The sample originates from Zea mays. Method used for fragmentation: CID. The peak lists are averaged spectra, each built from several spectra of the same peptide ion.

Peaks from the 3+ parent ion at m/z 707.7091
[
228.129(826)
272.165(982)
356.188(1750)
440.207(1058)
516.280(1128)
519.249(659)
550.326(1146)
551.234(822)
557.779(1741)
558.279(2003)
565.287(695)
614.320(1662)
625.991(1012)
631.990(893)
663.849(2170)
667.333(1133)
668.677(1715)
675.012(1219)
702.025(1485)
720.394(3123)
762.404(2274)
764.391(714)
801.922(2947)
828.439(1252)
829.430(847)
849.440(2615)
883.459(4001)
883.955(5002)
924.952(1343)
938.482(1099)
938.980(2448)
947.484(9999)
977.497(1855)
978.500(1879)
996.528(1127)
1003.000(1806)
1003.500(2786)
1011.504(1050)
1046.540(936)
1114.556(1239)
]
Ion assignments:
m/z 550.326: y4
m/z 762.404: y6 +PD
m/z 849.440: y7 +S
m/z 977.497: y8 +Q
m/z 1114.556: y9 +H
m/z 557.779: y9++
m/z 614.320: y10++ +L
m/z 663.849: y11++ +V
m/z 720.394: y12++ +L
m/z 801.922: y13++ +Y
m/z 883.459: y14++ +Y
m/z 947.484: y15++ +Q
m/z 631.990: y15+++
m/z 1011.504: y16++ +Q
m/z 228.129: b2 +VQ
m/z 356.188: b3 +Q
m/z 519.249: b4 +Y
m/z 938.482: y15-H2O++
m/z 938.980: y15-NH3++
m/z 1003.000: y16-NH3++
m/z 883.955: b15-NH3++
m/z 702.025: precursor-NH3+++
m/z 440.207: internal YYL
m/z 558.279: y9++ isotope
m/z 978.500: y8 isotope
m/z 1003.500: y16-NH3++ isotope
Top candidate: VQQYYLVLHQSPDLVYR
Est. probability: 99%
Formula: C99H149N25O27
Monoisotopic mass: 2120.1055 Da
Share of listed intensity explained: 80%